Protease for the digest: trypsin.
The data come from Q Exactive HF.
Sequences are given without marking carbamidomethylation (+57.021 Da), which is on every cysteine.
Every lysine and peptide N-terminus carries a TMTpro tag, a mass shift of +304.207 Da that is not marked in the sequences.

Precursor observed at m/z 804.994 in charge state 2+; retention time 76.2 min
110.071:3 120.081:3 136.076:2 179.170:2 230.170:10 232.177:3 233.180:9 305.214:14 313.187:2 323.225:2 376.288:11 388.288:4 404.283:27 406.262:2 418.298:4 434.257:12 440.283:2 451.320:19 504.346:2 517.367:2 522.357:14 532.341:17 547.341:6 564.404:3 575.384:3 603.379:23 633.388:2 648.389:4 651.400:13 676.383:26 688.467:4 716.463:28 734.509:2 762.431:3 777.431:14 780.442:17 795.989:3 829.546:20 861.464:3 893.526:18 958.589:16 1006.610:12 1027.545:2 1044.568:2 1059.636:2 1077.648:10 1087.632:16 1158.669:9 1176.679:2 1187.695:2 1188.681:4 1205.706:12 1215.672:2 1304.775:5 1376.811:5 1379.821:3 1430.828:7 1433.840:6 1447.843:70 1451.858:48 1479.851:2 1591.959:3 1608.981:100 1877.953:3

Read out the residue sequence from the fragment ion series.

For the precursor at m/z 804.994 in charge state 2+, the neutral mass is 1607.973 Da.

With water plus a proton (19.018) as the starting point, the y ladder from the C-terminus reads:
y1 451.320: +432.302 = K(+304.21)
y2 522.357: +71.037 = A
y3 651.400: +129.043 = E
y4 780.442: +129.042 = E
y5 893.526: +113.084 = L/I
y6 1006.610: +113.084 = L/I
y7 1077.648: +71.038 = A
y8 1205.706: +128.058 = Q
Beyond the last y ion, up to the whole peptide (MH+): 403.27 = V with the terminal +304.21

b-ion series, N-terminus onward, starting at 1.007 (a proton):
b1 404.283: +403.276 = V with the terminal +304.21
b2 532.341: +128.058 = Q
b3 603.379: +71.038 = A
b4 716.463: +113.084 = L/I
b5 829.546: +113.083 = L/I
b6 958.589: +129.043 = E
b7 1087.632: +129.043 = E
b8 1158.669: +71.037 = A
Remaining mass between the last b ion and MH+ - H2O: 432.30 = K(+304.21)

VQALLEEAK is the matched peptide, and its calculated mass is 1607.974 Da. Note that the steps do not separate L from I.

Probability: 99%
Fragment ions:
- whole tag, 305.214
- internal QAL, 313.187
- a1, 376.288
- b1, 404.283
- y1, 451.320
- a2, 504.346
- y2, 522.357
- b2, 532.341
- a3, 575.384
- b3, 603.379
- y3-H2O, 633.388
- y3, 651.400
- a4, 688.467
- b4, 716.463
- y4-H2O, 762.431
- y4, 780.442
- prec-H2O^2, 795.989
- b5, 829.546
- y5, 893.526
- b6, 958.589
- y6, 1006.610
- y7-H2O, 1059.636
- y7, 1077.648
- b7, 1087.632
- b8, 1158.669
- y8-H2O, 1187.695
- y8-NH3, 1188.681
- y8, 1205.706
- prec, 1608.981